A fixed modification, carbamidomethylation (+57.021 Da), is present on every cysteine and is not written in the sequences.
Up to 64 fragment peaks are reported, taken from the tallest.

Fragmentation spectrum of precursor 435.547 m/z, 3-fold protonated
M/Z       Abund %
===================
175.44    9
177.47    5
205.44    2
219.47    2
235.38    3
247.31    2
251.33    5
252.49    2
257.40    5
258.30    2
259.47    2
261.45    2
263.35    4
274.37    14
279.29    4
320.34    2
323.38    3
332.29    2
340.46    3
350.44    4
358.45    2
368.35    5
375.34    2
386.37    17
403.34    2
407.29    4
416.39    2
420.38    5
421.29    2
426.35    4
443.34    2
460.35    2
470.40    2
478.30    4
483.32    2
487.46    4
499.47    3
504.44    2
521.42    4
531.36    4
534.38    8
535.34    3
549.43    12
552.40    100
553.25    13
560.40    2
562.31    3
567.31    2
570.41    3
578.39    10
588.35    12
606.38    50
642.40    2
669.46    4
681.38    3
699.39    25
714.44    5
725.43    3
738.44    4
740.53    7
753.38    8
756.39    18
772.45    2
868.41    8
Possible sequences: {"KAGEYGFDYVR": 0.99}
Backbone bonds with an ion: 7 of 10
Neutral mass: 1303.619 Da
Order not fixed by the main ion series: K1-E4
Ions assigned: 175.44 = y1 | 274.37 = y2 | 552.40 = y4 | 699.39 = y5 | 350.44 = y5²⁺ | 756.39 = y6 | 460.35 = y7²⁺ | 386.37 = b4 | 549.43 = b5 | 606.38 = b6 | 753.38 = b7 | 868.41 = b8 | 534.38 = y4-H2O | 588.35 = b6-H2O | 553.25 = y4 13C

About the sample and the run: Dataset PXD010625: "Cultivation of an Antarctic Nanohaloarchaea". Recorded for this sample: run type: fraction series; organism: Candidatus Nanohaloarchaeum antarcticus with Halorubrum lacusprofundi (enrichment co-culture); material: cells (whole cell protein extract); extract: SDS-PAGE gel slice, in-gel trypsin digest; fraction: gel slice 52-95 kDa. The sample was digested using trypsin. Mass spectrometer used: Orbitrap Fusion Lumos. Fragment masses are of low resolution, good to about 0.5 m/z.